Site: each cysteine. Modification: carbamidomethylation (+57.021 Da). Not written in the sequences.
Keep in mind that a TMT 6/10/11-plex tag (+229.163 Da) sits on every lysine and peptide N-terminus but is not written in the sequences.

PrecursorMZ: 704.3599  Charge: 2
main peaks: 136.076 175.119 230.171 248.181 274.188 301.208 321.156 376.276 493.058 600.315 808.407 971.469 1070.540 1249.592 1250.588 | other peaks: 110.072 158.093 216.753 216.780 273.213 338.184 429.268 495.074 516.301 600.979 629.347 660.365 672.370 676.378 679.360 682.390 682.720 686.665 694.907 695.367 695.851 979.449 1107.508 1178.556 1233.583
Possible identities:
1) AQSYEYVYR, probability 0.99
Mods: only the fixed ones | Calculated mass: 1406.7033 Da | Precursor mass error: +1.4 ppm | Explained intensity: 60% | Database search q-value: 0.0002 | Species: Rattus norvegicus | Order not fixed by the main ion series: none
Explained peaks:
y1: 175.119
y2: 338.184
y4: 600.315
y7: 979.449
y8: 1107.508
b1: 301.208
b2: 429.268
b3: 516.301
b4: 679.360
b5: 808.407
b6: 971.469
b7: 1070.540
b8: 1233.583
y1-NH3: 158.093
y2-NH3: 321.156
a1: 273.213
p-H2O²⁺: 695.367
p-NH3²⁺: 695.851
imm. Y: 136.076
whole tag: 230.171

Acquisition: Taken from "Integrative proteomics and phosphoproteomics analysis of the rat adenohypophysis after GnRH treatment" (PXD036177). The sample was taken from Rattus norvegicus. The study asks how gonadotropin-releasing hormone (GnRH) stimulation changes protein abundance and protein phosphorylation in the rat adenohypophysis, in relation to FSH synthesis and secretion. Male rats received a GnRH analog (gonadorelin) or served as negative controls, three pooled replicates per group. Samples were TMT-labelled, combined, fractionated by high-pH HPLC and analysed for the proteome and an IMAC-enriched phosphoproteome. Experimental condition: material: adenohypophysis; multiplexed conditions: negative control and GnRH (gonadorelin) treated. The proteins had been digested by trypsin. Peptides were fragmented with HCD and the spectra were recorded on Q Exactive HF.